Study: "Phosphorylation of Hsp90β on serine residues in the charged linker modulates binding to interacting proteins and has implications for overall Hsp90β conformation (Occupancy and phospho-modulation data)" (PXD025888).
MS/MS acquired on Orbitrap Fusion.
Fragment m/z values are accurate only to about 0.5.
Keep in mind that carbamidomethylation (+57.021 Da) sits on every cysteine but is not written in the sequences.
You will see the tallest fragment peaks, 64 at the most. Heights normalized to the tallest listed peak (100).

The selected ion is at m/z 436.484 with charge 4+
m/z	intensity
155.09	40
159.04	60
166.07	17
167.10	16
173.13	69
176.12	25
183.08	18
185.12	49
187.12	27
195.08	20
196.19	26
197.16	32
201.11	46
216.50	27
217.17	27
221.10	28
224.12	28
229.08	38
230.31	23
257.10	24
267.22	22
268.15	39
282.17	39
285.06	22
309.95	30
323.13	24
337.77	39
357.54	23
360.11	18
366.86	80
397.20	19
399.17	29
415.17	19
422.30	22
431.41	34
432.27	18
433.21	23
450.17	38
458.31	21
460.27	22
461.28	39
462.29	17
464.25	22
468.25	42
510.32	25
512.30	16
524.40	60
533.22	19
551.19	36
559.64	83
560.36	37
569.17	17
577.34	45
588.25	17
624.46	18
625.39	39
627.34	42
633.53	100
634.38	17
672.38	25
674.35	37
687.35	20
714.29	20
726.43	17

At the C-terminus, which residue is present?
Residue: arginine (R).

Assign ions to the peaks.
y1 +R[Label:13C(6)15N(4)] 185.12 | y2 +P 282.17 | y6++ 431.41 | y7++ +W 524.40 | y8++ +A 559.64 | y9++ +F 633.53 | b5 625.39 | y4-H2O 577.34 | b2-H2O 224.12 | b3-H2O 323.13 | b4-H2O 460.27 | imm(W) 159.04

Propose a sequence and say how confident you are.
QLVHFAWEHFR[Label:13C(6)15N(4)]PR[Label:13C(6)15N(4)]
Confidence in the match: 0.99

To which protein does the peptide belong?
Opioid growth factor receptor (OGFR, Q9NZT2), residues 269 to 281.

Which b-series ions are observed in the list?
b5.